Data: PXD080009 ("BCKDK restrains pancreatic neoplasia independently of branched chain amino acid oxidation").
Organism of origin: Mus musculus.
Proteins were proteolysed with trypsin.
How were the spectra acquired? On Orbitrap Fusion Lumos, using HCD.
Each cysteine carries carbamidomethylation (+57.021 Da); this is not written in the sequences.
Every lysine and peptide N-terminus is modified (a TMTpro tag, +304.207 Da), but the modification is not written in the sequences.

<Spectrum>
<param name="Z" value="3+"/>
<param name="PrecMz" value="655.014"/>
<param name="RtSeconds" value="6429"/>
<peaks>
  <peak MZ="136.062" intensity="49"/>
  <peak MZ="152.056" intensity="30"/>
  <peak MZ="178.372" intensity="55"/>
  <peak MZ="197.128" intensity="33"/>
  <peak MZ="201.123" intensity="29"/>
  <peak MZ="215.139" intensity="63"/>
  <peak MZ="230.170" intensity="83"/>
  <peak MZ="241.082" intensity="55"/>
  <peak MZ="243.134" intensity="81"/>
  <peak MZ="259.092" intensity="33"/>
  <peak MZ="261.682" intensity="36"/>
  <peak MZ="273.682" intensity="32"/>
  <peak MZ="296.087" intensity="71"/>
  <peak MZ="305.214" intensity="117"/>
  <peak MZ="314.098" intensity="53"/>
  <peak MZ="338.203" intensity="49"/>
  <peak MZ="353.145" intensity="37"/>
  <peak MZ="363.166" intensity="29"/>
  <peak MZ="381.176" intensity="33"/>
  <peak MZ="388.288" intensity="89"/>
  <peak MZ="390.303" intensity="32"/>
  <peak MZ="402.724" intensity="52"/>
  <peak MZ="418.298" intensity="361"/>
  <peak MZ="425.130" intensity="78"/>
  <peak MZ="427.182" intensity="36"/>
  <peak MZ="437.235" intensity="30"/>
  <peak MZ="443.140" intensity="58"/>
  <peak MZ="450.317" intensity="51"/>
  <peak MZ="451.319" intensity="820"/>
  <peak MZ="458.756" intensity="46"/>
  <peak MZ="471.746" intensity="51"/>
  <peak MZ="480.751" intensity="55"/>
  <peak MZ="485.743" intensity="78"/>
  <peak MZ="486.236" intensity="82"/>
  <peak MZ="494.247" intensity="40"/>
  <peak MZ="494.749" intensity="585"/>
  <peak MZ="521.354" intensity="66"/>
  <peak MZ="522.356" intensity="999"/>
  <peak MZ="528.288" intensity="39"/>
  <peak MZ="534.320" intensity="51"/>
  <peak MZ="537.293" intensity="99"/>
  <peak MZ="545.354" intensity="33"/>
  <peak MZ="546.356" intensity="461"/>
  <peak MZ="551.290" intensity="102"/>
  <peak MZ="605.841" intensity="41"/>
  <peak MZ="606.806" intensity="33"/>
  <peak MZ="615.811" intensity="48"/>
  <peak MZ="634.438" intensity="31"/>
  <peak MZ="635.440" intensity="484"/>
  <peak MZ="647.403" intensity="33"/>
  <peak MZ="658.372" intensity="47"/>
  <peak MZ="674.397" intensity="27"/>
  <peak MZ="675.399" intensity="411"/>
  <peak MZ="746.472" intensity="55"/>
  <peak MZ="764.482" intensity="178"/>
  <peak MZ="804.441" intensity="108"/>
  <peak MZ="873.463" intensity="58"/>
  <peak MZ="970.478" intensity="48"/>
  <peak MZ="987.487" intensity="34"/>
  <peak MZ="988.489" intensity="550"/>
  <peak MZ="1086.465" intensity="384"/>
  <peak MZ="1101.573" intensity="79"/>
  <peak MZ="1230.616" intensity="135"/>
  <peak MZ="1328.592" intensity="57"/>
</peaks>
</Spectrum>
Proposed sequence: LQEES(+79.97)DLELAK, confident, 99%
Modifications: phosphorylation on S5
Intensity explained: 69%
Backbone bonds with an ion: 9 of 10
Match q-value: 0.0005
Neutral mass: 1962.020 Da
Marked peaks:
internal LE-CO	215.139
internal EE-H2O	241.082
internal LE	243.134
internal EE	259.092
y2(2+)	261.682
intact tag	305.214
a1	390.303
b1	418.298
y1	451.319
y2	522.356
b2	546.356
y3	635.440
a3	647.403
b3-NH3	658.372
b3	675.399
y4-H2O	746.472
y4	764.482
b4	804.441
b5-H3PO4	873.463
b6-H3PO4	988.489
b6	1086.465
b7-H3PO4	1101.573
b8-H3PO4	1230.616
b8	1328.592